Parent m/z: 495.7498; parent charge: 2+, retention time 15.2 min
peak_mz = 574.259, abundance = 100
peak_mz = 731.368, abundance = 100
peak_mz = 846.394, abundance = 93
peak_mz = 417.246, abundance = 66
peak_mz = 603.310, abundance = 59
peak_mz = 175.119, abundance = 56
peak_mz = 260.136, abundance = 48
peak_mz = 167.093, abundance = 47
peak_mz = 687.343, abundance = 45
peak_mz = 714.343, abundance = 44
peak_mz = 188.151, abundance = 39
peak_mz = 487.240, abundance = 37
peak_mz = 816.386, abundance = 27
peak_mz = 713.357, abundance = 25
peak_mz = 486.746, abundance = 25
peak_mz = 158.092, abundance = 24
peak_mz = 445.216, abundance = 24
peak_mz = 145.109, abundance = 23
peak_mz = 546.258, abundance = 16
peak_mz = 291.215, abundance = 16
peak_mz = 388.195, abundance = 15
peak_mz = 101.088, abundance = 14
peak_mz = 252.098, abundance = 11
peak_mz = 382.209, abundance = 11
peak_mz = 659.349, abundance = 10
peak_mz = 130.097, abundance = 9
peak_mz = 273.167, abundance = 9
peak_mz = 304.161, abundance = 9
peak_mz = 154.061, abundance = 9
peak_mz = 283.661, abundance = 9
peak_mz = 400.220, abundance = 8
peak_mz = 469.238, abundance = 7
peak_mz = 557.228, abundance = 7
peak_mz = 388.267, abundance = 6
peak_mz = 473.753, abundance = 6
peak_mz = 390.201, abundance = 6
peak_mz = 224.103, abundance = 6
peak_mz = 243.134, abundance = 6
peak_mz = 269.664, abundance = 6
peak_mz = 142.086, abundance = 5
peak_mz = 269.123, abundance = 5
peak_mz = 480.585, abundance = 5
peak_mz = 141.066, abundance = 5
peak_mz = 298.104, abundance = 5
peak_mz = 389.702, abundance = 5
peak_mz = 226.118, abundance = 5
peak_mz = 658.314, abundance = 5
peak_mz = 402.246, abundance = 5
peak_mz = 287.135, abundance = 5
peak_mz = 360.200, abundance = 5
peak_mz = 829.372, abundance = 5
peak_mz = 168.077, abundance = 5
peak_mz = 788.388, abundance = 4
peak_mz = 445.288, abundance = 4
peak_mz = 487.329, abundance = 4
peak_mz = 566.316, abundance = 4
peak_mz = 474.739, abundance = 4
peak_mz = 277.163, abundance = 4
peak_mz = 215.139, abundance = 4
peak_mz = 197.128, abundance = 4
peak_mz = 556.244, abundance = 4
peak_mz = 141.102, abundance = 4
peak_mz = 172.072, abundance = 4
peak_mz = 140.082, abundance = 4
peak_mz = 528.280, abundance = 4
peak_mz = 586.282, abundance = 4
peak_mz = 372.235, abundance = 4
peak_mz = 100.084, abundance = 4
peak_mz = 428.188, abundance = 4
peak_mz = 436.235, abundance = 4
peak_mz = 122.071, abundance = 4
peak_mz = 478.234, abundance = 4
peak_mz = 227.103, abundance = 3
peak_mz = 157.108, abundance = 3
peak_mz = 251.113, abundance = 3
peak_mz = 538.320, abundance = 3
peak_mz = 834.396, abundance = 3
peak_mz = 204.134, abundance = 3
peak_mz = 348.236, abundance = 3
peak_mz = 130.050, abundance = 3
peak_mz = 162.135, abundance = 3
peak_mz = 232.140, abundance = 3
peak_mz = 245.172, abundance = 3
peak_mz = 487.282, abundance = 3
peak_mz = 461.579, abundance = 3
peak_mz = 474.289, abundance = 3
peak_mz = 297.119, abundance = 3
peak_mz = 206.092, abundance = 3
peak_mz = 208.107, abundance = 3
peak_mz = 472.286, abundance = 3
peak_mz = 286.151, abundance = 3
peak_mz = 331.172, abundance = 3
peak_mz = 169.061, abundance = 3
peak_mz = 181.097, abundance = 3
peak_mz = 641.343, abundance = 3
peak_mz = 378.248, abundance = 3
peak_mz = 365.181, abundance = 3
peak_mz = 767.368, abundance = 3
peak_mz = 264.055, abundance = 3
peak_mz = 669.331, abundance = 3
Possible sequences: {"[+144.1021]-DQGELER": "99%"}
Mods: an iTRAQ 4-plex tag on the N-terminus | Bond coverage: 6 of 6 | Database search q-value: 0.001 | Organism: Homo sapiens
Identified fragments: intact tag (145.109), y1-H2O+ (157.108), y1-NH3+ (158.092), y1+ (175.119), int(EL-CO) (215.139), a1+ (232.140), int(EL) (243.134), b1+ (260.136), y2-H2O+ (286.151), y2-NH3+ (287.135), y2+ (304.161), a2+ (360.200), b2+ (388.195), y3-NH3+ (400.220), y3+ (417.246), b3-NH3+ (428.188), b3+ (445.216), precursor-H2O++ (486.746), precursor-NH3++ (487.240), y4-H2O+ (528.280), b4-H2O+ (556.244), b4-NH3+ (557.228), b4+ (574.259), y5-NH3+ (586.282), y5+ (603.310), a5+ (659.349), b5-H2O+ (669.331), b5+ (687.343), y6-H2O+ (713.357), y6-NH3+ (714.343), y6+ (731.368), a6+ (788.388), b6+ (816.386)

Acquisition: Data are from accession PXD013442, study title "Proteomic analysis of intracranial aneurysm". Derived from Homo sapiens. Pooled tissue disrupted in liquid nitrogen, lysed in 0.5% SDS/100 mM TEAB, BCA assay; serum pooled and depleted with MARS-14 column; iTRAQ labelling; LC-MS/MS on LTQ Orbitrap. The proteins underwent trypsin digestion. How were the spectra acquired? On LTQ Orbitrap, using HCD.